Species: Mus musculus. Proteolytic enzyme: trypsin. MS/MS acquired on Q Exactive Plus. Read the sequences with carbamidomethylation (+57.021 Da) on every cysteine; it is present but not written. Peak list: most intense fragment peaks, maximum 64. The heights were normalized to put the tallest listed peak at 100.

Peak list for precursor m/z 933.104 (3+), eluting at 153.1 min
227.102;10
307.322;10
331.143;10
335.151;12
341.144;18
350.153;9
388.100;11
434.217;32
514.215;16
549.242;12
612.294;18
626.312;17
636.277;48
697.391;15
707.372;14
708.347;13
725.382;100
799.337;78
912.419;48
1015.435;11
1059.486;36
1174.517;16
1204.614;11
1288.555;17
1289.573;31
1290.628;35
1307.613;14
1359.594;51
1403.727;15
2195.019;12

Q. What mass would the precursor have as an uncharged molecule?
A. First m/z − 1.00728, then × 3: 2796.290 Da.

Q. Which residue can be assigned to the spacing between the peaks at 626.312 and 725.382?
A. The separation is 99.070, consistent with valine (V) at residue mass 99.068.

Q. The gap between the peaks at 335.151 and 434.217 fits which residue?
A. Spacing 99.066 -> valine (V), residue mass 99.068.

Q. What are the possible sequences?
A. LPNETAVPETGESLANDFLYSDVCR 99%

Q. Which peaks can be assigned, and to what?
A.
b7	725.382
y6	799.337
y11	1359.594
y7	912.419
y5	636.277
y8	1059.486
y3	434.217
internal PNETAV	612.294
internal PNE	341.144
y10	1288.555
b6	626.312
internal PETGE	514.215
y9	1174.517
b7-H2O	707.372
b13-H2O	1307.613
b7-NH3	708.347
y4	549.242
y2	335.151
internal PE	227.102